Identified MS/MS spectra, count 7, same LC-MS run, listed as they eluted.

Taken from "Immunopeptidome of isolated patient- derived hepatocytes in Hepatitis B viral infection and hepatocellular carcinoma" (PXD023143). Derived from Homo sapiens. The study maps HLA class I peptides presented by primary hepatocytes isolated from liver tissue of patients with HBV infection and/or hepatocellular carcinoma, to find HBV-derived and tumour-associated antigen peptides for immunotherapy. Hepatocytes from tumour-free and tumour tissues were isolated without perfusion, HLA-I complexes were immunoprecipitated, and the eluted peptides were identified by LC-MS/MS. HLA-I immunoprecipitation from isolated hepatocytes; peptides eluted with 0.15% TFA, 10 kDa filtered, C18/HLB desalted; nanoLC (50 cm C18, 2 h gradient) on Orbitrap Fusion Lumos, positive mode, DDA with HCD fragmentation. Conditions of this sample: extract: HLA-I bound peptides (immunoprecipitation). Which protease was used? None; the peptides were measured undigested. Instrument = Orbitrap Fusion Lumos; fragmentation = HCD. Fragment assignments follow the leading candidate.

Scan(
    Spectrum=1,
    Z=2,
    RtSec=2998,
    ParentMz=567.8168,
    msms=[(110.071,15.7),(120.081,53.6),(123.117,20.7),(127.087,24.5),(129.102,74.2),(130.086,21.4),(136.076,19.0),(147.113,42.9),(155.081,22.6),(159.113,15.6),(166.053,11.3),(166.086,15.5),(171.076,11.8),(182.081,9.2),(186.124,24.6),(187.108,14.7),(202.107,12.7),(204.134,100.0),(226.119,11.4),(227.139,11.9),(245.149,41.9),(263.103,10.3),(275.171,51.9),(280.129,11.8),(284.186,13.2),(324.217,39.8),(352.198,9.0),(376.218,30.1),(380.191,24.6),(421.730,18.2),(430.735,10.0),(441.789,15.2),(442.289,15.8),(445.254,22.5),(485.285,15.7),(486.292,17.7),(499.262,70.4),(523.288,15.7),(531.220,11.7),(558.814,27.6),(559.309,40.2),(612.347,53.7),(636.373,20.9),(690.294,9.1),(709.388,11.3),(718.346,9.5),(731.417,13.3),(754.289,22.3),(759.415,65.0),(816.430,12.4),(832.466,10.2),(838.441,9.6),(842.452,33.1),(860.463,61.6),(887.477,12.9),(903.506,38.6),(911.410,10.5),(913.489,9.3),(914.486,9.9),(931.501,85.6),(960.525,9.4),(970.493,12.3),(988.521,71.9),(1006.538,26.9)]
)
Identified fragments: y1 +K (147.113), y2 +G (204.134), y3 +A (275.171), y4 +T (376.218), y5 +F (523.288), y6 +I (636.373), b4 (499.262), b5 +I (612.347), b6 +F (759.415), b7 +T (860.463), b7 2+ (430.735), b8 +A (931.501), b9 +G (988.521), y1-H2O (129.102), y1-NH3 (130.086), y2-H2O (186.124), y2-NH3 (187.108), b7-H2O (842.452), b7-H2O 2+ (421.730), b8-H2O (913.489), a6 (731.417), a7 (832.466), a8 (903.506), a9 (960.525), prec-H2O 2+ (558.814), prec-NH3 2+ (559.309), F immonium (120.081), b8-H2O isotope (914.486)
Peptide candidates:
* RVQDIFTAGK (almost certain, 99%)
Formula: C50H83N15O15; Precursor mass error: -0.2 ppm; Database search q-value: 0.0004; Organism: Homo sapiens

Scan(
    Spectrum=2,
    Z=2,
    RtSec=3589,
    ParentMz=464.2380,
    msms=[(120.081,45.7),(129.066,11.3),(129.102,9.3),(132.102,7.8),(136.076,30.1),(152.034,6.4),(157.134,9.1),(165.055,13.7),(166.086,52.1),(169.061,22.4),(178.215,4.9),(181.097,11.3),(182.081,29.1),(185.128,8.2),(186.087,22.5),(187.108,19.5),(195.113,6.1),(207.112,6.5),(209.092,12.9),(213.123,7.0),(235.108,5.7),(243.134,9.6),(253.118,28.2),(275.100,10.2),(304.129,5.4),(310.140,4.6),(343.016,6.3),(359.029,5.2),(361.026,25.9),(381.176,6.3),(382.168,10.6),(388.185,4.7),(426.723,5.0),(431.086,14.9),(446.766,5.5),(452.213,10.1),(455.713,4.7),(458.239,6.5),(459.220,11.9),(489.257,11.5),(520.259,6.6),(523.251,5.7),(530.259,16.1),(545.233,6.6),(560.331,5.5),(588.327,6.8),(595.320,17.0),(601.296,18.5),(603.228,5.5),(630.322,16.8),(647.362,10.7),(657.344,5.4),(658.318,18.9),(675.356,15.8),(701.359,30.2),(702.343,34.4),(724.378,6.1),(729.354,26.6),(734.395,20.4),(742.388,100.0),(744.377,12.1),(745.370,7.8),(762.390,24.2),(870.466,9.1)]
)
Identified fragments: y1 +F (166.086), y2 +S (253.118), y5 +RVS (595.320), y6 +F (742.388), b2 +GQ (186.087), b4 +FR (489.257), b5 +V (588.327), b6 +S (675.356), b7 +S (762.390), y2-H2O (235.108), y6-H2O (724.378), y7-H2O 2+ (426.723), b2-NH3 (169.061), b6-H2O (657.344), b7-H2O (744.377), a5 (560.331), a6 (647.362), a7 (734.395), internal VS (187.108), F immonium (120.081)
Peptide candidates:
* GQFRVSSF (almost certain, 99%)
Formula: C42H62N12O12; Precursor mass error: +0.5 ppm; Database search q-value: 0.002; Organism: Homo sapiens

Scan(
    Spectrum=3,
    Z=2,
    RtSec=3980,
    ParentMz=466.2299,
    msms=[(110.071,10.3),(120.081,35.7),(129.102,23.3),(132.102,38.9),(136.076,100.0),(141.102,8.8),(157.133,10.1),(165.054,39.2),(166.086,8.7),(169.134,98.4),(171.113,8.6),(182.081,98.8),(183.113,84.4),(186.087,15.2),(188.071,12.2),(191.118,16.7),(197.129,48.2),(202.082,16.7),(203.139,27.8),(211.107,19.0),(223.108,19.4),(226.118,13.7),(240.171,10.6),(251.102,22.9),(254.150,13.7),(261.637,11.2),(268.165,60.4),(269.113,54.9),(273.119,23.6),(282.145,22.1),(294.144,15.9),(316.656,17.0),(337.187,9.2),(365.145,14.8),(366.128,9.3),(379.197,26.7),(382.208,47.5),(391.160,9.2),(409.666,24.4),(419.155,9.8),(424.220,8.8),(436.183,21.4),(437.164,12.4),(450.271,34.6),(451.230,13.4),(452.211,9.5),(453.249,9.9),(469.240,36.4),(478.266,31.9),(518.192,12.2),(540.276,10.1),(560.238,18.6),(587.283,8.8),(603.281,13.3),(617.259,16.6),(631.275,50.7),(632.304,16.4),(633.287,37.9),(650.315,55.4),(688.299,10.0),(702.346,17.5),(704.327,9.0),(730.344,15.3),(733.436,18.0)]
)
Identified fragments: y1 +Y (182.081), y2 +S (269.113), y6 (650.315), b2 +[-17.0265]-QV (211.107), b3 +A (282.145), b4 +P (379.197), b5 +V (478.266), y2-H2O (251.102), y3-H2O (365.145), y3-NH3 (366.128), y4-H2O (436.183), y4-NH3 (437.164), y6-H2O (632.304), y6-NH3 (633.287), y7-NH3 (704.327), a2 (183.113), a3 (254.150), a5 (450.271), internal VAP (268.165), internal ANS (273.119), internal PVAN (382.208), internal PVANS (469.240), Y immonium (136.076)
Peptide candidates:
* [-17.0265]-QVAPVANSY (almost certain, 99%)
Formula: C42H62N10O14; Precursor mass error: +0.6 ppm; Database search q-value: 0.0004; Organism: Homo sapiens

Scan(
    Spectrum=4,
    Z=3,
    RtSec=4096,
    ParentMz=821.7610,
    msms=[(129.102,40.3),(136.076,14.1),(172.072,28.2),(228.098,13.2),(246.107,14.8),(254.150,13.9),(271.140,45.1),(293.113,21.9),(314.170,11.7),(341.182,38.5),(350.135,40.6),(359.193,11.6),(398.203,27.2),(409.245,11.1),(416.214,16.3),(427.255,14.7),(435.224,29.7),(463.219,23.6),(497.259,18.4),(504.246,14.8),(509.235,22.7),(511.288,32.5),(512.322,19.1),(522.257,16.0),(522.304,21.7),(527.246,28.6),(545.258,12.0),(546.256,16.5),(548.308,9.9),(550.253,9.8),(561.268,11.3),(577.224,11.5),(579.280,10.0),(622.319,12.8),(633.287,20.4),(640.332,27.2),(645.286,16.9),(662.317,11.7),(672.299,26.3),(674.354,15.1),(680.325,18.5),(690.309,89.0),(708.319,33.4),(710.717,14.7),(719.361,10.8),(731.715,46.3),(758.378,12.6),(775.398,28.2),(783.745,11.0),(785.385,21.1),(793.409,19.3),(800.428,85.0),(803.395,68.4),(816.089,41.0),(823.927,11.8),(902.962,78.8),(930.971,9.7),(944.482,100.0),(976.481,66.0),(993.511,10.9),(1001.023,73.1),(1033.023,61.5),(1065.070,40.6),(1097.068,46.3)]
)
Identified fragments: y4 (522.304), y8 (993.511), y8 2+ (497.259), y14 2+ (823.927), y16 2+ +GT (902.962), y17 2+ +M[+15.9949] (976.481), y18 2+ +I (1033.023), y19 2+ +K (1097.068), y19 3+ (731.715), y21 3+ +GV (783.745), b2 +NG (172.072), b3 +V (271.140), b5 +KI (512.322), y9-NH3 2+ (546.256), y17-CH4SO 2+ (944.482), y18-CH4SO 2+ (1001.023), y19-CH4SO 2+ (1065.070), prec-CH4SO 3+ (800.428), prec-NH3 3+ (816.089), internal GTS-H2O (228.098), internal GTS (246.107)
Peptide candidates:
* NGVKIM[+15.9949]GTSPLQIDRAEDRSIF (highly likely, 90%)
Formula: C105H175N31O35S; Precursor mass error: +1.0 ppm; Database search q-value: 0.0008; Organism: Homo sapiens

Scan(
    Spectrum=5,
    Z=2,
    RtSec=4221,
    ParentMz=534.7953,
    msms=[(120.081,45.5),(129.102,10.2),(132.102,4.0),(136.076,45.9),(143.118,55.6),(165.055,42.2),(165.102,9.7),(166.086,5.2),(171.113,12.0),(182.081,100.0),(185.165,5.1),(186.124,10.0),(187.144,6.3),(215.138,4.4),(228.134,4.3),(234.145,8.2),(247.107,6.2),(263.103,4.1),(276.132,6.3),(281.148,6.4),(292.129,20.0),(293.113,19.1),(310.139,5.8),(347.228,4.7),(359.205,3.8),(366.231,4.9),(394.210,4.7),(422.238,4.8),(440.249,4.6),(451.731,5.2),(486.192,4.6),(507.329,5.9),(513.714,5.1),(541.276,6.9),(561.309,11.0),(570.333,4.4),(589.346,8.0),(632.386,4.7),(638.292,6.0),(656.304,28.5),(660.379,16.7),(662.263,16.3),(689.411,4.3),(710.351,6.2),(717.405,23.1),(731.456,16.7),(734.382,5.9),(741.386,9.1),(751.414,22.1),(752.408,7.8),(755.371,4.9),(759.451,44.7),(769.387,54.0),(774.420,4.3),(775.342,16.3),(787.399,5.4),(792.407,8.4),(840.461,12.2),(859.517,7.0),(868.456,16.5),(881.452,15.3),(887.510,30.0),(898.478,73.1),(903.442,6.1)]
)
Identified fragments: y1 +Y (182.081), y2 +Q (310.139), y6 (751.414), y7 +F (898.478), b2 +GI (171.113), b5 +FSR (561.309), b6 +V (660.379), b7 +V (759.451), b8 +Q (887.510), y2-H2O (292.129), y2-NH3 (293.113), y6-NH3 (734.382), y7-NH3 (881.452), a2 (143.118), a6 (632.386), a7 (731.456), a8 (859.517), internal VQ (228.134), F immonium (120.081), Y immonium (136.076)
Peptide candidates:
* GIFSRVVQY (almost certain, 99%)
Formula: C50H77N13O13; Precursor mass error: -0.3 ppm; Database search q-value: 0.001; Organism: Homo sapiens

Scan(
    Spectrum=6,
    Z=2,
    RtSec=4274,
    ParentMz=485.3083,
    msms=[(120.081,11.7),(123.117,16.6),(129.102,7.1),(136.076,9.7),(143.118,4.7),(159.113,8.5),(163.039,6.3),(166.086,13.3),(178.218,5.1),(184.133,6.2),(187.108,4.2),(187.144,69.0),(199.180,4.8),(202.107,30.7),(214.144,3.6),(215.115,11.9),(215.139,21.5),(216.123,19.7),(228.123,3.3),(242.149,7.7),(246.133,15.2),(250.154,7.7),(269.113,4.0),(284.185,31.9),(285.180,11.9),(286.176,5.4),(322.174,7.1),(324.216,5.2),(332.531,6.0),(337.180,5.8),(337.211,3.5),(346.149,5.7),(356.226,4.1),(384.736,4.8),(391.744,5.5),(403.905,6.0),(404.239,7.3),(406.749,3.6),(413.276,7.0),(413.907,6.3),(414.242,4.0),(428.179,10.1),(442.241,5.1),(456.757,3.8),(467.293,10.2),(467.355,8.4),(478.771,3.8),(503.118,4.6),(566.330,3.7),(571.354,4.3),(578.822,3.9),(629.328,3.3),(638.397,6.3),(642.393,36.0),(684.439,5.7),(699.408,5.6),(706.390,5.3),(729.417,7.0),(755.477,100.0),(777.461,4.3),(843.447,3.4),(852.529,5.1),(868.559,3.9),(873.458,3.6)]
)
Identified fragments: y3 +PAV (286.176), y6 +SRL (642.393), y7 +I (755.477), y8 +L (868.559), b2 +TL (215.139), b5 +ISR (571.354), b6 +L (684.439), b8 +PA (852.529), a2 (187.144)
Peptide candidates:
* TLISRLPAV (almost certain, 99%)
Formula: C44H80N12O12; Precursor mass error: +0.2 ppm; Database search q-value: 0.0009; Organism: Homo sapiens

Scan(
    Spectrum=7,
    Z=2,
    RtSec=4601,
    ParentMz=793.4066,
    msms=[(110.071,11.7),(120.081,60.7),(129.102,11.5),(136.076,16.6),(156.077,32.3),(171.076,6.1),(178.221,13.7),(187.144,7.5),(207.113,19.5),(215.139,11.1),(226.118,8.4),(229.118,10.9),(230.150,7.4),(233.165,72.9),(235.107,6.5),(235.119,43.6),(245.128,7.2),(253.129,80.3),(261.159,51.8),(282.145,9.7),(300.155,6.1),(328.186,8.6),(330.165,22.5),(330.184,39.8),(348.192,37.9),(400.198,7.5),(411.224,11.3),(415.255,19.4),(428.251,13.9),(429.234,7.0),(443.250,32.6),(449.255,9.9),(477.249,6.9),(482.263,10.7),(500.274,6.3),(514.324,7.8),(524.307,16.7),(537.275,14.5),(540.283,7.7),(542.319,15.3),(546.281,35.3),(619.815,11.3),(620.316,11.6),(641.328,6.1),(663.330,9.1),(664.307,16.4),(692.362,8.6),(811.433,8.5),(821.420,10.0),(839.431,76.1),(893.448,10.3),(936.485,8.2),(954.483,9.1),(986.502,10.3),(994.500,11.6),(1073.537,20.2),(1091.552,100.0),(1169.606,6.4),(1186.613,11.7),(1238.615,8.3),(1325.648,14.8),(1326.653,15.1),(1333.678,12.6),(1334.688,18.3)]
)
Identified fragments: y1 +H (156.077), y2 +P (253.129), y3 +F (400.198), y5 +TY (664.307), y7 +TK (893.448), y8 +T (994.500), y9 +P (1091.552), y9 2+ (546.281), y10 +F (1238.615), y10 2+ (619.815), y11 +S (1325.648), y11 2+ (663.330), b2 +FL (261.159), b3 +S (348.192), b10 (1186.613), b11 +F (1333.678), y2-H2O (235.119), y9-H2O (1073.537), y9-H2O 2+ (537.275), b3-H2O (330.184), b4-H2O (477.249), a2 (233.165), internal SF-CO (207.113), internal TK (230.150), internal SF (235.107), internal FP (245.128), internal PTT-H2O (282.145), internal PTT (300.155), internal PTTK (428.251), internal KTYF (540.283), internal PTTKTY (692.362), H immonium (110.071), F immonium (120.081), Y immonium (136.076), y10 2+ isotope (620.316), y11 isotope (1326.653), b11 isotope (1334.688)
Peptide candidates:
* FLSFPTTKTYFPH (almost certain, 99%)
Formula: C79H108N16O19; Precursor mass error: +0.6 ppm; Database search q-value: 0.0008